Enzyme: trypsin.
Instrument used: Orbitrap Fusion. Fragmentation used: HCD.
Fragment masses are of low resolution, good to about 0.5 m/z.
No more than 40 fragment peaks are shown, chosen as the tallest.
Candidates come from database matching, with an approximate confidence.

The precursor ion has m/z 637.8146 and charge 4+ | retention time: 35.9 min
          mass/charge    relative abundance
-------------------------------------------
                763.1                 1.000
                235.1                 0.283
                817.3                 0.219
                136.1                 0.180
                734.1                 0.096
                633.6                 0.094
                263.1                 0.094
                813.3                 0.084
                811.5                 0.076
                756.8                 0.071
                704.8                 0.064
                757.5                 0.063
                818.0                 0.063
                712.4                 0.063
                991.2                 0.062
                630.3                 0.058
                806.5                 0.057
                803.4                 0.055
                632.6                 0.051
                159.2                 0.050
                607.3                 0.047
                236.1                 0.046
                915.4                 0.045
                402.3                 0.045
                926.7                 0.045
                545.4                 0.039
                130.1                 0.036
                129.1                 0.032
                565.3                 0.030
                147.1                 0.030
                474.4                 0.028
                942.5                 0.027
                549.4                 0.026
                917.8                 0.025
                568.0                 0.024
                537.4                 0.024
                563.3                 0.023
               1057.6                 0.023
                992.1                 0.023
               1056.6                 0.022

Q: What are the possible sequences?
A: VYSSMEQLSQHEPKTPVSASGASK (99%)

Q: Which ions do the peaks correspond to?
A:
mz,ion
129.1,y1-H2O
130.1,y1-NH3
136.1,immonium Y
147.1,y1
235.1,a2
263.1,b2
402.3,y9 2+
565.3,y12 2+
568.0,b5
607.3,y7
633.6,prec-H2O 4+
734.1,y21 3+
803.4,y9
817.3,y23 3+
926.7,y18 2+
991.2,y19 2+
1056.6,y20 2+

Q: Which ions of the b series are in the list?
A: b2 and b5.

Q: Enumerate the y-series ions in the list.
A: y1, y7, y9, y12, y18, y19, y20, y21 and y23.

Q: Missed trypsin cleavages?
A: 1 skipped, after K14.